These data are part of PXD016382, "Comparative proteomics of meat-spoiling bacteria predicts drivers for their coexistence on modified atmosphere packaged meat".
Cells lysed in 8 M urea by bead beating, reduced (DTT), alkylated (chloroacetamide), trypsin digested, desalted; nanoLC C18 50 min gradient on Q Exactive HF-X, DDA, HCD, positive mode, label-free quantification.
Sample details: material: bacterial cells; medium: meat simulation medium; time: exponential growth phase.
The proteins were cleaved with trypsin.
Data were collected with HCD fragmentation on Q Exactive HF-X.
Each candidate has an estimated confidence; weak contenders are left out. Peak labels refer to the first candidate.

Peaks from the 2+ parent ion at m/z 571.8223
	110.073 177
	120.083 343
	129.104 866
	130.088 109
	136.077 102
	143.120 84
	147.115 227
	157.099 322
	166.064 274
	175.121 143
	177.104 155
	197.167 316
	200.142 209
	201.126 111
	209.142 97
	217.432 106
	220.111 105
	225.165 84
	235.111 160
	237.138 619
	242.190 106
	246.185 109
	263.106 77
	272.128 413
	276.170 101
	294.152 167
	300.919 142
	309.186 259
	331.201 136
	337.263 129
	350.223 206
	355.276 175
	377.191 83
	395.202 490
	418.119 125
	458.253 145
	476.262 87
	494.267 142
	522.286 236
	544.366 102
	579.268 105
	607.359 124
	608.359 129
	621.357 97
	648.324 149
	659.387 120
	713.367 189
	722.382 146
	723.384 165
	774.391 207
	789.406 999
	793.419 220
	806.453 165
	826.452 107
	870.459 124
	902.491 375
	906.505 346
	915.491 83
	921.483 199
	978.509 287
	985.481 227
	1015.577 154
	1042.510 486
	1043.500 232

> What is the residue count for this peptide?
Peptide length = 10 residues.

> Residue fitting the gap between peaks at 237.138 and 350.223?
Between the peaks lies a gap of 113.085, matching leucine or isoleucine (L/I), for which the residue mass is 113.084.

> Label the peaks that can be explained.
147.115 y1 +K; 246.185 y2 +V; 793.419 y7; 906.505 y8 +L; 522.286 y9++ +H; 237.138 b2 +VH; 350.223 b3 +L; 129.104 y1-H2O; 130.088 y1-NH3; 978.509 b9-H2O; 209.142 a2; 110.073 imm(H); 120.083 imm(F)

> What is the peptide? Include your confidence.
VHLGN(deam)FVEVK, probability 95%

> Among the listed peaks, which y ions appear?
y1, y2, y7, y8 and y9.

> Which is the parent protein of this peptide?
Bifunctional protein GlmU (glmU, A0AAW8R9D3, Carnobacterium divergens), residues 342 to 351; number of other genes with the same peptide: 2.

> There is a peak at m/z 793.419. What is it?
The identity of the m/z 793.419 peak is y7: the last 7 residues (GNFVEVK), charge 1+.